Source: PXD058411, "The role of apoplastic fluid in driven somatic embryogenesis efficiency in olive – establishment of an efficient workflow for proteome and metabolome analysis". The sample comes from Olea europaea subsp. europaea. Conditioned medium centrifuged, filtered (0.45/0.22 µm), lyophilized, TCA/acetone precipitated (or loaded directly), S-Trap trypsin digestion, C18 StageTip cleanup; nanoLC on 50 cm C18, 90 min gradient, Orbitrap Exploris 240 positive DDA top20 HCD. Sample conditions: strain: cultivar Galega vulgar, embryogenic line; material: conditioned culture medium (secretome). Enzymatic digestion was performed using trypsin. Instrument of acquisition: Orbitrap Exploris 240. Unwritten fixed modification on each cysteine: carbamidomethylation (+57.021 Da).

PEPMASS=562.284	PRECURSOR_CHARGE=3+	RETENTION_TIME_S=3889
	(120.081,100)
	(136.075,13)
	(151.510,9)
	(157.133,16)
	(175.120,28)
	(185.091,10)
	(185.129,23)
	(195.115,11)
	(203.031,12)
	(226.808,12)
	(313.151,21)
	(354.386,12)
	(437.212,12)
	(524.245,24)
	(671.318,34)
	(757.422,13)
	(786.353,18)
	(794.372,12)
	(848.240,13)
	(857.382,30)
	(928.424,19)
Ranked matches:
  IALPSQFAADFSFDR, secure
Chemical formula: C78H113N19O23 | Theoretical neutral mass: 1683.8257 Da | Intensity explained: 79% | Backbone bonds with an ion: 8 of 14 | Observed mass: 1683.830 Da | Residues whose order the peaks leave open: I1-A2, L3-F7, F13-D14
Annotated peaks: 120.081 = immonium F, 671.318 = y5, 857.382 = y7, 175.120 = y1, 524.245 = y4, 185.129 = b2, 313.151 = internal PSQ, 928.424 = y8, 786.353 = y6, 157.133 = a2, 757.422 = b7, 437.212 = y3, 185.091 = internal PS